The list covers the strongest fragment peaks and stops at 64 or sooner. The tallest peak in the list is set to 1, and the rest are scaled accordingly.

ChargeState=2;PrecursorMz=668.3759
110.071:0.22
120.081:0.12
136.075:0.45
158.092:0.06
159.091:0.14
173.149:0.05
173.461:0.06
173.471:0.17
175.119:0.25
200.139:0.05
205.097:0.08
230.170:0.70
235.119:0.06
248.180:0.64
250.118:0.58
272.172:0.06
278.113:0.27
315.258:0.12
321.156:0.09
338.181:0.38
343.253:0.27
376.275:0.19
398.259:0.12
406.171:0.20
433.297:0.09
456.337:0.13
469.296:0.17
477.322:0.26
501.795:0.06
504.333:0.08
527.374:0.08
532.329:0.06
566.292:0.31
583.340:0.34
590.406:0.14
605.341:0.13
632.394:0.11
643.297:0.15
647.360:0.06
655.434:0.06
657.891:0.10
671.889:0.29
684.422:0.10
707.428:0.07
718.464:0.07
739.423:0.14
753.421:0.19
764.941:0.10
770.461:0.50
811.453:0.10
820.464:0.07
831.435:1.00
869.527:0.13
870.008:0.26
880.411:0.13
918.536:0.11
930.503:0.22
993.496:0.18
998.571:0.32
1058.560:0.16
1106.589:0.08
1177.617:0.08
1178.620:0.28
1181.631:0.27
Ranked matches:
1. [TMT6plex]-LLAQDVEYR (confident)
Chemical formula: C57[13C]4H99N14[15N]O18
Theoretical neutral mass: 1334.7397 Da
Backbone bonds with an ion: 8 of 8
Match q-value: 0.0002
Organism: Chaetomium thermophilum
Fragment annotation: 136.075 [immonium Y] | 158.092 [y1-NH3] | 175.119 [y1] | 230.170 [cleaved tag] | 315.258 [a1] | 321.156 [y2-NH3] | 338.181 [y2] | 343.253 [b1] | 456.337 [b2] | 527.374 [b3] | 566.292 [y4] | 655.434 [b4] | 770.461 [b5] | 869.527 [b6] | 880.411 [y7] | 993.496 [y8] | 998.571 [b7]

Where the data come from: Derived from Thermochaetoides thermophila. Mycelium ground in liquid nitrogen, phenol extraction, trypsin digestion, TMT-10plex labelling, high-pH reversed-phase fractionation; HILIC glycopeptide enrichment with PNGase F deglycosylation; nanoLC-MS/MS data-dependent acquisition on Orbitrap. Recorded for this sample: strain: CGMCC 3.17990; material: mycelium; medium: CCM medium; time: 3 days growth; temperature: 30, 50 and 55 °C mixed in one TMT set; fraction: 15. Digestion: trypsin. Measured on Q Exactive Plus (HCD).